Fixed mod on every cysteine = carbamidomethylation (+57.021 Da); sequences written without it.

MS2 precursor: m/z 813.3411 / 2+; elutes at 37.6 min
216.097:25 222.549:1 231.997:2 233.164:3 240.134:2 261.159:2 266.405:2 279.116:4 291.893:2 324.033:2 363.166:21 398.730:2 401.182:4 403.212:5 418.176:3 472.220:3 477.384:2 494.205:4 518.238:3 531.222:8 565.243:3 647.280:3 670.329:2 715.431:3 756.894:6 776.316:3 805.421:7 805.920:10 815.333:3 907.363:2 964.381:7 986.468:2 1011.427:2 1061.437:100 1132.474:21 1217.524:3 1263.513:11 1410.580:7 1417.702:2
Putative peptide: TNFMAPGMEEDRPM
How sure: high, 99%
PTMs: none; Chemical formula: C67H104N18O23S3; Cleavages seen: 10 of 13; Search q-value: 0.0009; Protein match: NADH-ubiquinone oxidoreductase 78 kDa subunit, mitochondrial (CTHT_0005960, G0RYA1); Order not shown by the fragments: T1-N2, R12-M14
Marked peaks: b2+ at 216.097, int(FM) at 279.116, b3+ at 363.166, y3+ at 403.212, b4+ at 494.205, y4+ at 518.238, y9++ at 531.222, b5+ at 565.243, y5+ at 647.280, y6+ at 776.316, y7+ at 907.363, y8+ at 964.381, y9+ at 1061.437, y10+ at 1132.474, y11+ at 1263.513, y12+ at 1410.580

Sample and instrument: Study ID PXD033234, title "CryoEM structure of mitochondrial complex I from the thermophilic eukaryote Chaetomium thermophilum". Source species: Thermochaetoides thermophila. Recorded for this sample: material: purified mitochondrial complex I. Enzymatic digestion was performed using trypsin. Instrument: Orbitrap Fusion Lumos (fragmentation by HCD).